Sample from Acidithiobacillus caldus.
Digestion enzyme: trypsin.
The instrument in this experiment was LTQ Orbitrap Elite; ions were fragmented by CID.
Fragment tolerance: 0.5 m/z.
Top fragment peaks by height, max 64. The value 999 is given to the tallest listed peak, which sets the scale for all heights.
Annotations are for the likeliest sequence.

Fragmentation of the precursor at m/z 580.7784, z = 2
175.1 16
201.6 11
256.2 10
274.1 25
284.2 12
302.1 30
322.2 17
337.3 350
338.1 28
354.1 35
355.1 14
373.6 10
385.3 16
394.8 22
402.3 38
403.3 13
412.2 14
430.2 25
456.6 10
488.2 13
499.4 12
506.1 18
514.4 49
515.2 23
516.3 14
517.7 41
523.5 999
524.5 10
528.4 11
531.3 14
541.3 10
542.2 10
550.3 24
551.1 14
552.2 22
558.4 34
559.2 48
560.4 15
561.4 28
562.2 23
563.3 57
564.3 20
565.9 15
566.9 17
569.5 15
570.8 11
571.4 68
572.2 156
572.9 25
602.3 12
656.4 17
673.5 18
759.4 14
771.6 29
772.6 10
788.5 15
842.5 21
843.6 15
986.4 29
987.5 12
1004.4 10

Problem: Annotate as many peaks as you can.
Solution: 274.1 -> a2, 302.1 -> b2, 337.3 -> y6^2+, 394.8 -> y7^2+, 402.3 -> y3, 403.3 -> y3 13C, 430.2 -> y8^2+, 523.5 -> y9^2+, 559.2 -> b5, 560.4 -> b5 13C, 842.5 -> y8-17, 986.4 -> b9, 987.5 -> b9 13C

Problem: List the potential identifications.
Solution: DWADAAEARR (confidence 0.99)

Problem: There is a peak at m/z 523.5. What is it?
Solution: Identity of m/z 523.5: y9^2+ - the last 9 residues (WADAAEARR), charge 2+.

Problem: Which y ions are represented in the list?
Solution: y3, y6, y7, y8 and y9.